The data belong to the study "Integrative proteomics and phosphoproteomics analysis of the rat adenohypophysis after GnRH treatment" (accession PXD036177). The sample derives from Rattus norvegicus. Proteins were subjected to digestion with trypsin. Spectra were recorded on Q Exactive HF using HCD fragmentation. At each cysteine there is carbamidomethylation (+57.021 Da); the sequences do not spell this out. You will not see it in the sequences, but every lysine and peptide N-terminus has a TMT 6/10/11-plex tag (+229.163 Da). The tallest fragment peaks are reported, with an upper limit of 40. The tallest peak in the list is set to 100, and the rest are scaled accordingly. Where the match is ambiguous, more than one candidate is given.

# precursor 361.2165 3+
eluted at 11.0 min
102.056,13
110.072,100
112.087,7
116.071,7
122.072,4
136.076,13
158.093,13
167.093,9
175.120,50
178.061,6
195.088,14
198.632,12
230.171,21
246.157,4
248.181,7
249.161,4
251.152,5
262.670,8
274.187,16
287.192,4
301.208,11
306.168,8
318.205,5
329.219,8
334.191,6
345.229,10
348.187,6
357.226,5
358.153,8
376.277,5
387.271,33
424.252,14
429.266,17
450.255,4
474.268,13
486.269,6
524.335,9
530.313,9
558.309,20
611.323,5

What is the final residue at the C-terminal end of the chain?
Arginine, symbol R.

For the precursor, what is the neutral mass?
Applying (m/z − 1.00728) × 3 yields 1080.628 Da.

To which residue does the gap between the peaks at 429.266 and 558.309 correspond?
Measured gap 129.043 versus residue mass 129.043: a match to glutamate (E).

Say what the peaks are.
175.120 -> y1 +R, 274.187 -> y2 +V, 387.271 -> y3 +L, 524.335 -> y4 +H, 262.670 -> y4++, 301.208 -> b1 +A, 429.266 -> b2 +Q, 558.309 -> b3 +E, 348.187 -> b4++ +H, 158.093 -> y1-NH3, 530.313 -> a3, 251.152 -> int HL, 102.056 -> immonium E, 110.072 -> immonium H, 112.087 -> immonium R-NH3, 230.171 -> whole tag

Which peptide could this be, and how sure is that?
AQEHLVR (prob. 0.99)

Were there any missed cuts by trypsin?
No missed cleavages.

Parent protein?
Leukocyte receptor cluster member 9 (Leng9, A0A8I5ZW03), residues 345 to 351.

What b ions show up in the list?
b1, b2, b3 and b4.

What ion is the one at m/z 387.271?
The ion y3 gives the peak at m/z 387.271; it corresponds to the last 3 residues (LVR), charge 1+.